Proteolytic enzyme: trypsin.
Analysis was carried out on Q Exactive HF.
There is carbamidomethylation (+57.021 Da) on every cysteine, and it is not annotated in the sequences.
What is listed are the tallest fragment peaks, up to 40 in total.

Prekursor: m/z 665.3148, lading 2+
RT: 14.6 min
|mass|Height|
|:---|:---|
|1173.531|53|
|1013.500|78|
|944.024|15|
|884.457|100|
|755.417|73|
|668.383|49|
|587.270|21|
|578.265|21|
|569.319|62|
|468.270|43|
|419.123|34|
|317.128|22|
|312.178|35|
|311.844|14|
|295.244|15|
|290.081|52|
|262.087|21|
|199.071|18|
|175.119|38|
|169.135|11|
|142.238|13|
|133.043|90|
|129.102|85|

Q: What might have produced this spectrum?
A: GVCEESVTGVHR
Estimated confidence: 99%

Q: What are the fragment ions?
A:
- 175.12: y1
- 312.18: y2
- 468.27: y4
- 569.32: y5
- 668.38: y6
- 755.42: y7
- 884.46: y8
- 1013.50: y9
- 1173.53: y10
- 587.27: y10^2
- 317.13: b3
- 129.10: a2
- 262.09: internal-CE-CO
- 290.08: internal-CE
- 419.12: internal-CEE
- 133.04: imm. C(cam)

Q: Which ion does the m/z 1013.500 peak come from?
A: Peak m/z 1013.500 -> y9: the last 9 residues (EESVTGVHR), charge 1+.

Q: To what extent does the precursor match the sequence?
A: Theory gives m/z 665.3144; the error is then +0.6 ppm.

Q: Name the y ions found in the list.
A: y1, y2, y4, y5, y6, y7, y8, y9 and y10.